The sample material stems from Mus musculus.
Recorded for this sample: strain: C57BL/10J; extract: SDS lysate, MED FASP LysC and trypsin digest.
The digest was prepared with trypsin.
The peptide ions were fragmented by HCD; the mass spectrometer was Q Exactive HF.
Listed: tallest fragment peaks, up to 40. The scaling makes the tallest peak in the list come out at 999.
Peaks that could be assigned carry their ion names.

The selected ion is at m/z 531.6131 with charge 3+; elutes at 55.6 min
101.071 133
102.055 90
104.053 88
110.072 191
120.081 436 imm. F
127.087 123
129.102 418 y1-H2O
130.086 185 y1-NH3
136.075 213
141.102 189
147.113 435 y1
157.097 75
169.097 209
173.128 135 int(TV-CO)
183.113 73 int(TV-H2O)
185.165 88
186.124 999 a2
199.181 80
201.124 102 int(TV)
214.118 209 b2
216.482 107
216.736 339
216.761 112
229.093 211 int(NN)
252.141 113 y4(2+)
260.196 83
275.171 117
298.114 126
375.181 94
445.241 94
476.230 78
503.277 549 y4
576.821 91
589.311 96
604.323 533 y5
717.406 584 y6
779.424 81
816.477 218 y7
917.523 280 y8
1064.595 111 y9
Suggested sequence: NVNNSFTVITPCRK
Chance of being right: 0.99
Mods: none
Calculated mass: 1591.8141 Da
Share of listed intensity explained: 66%
Bond coverage: 8 of 13
Protein: Diacylglycerol kinase delta (Dgkd, E9PUQ8)
Taxon: Mus musculus
Neutral mass: 1591.817 Da
Residues whose order the peaks leave open: N1-V2, N3-S5, P11-R13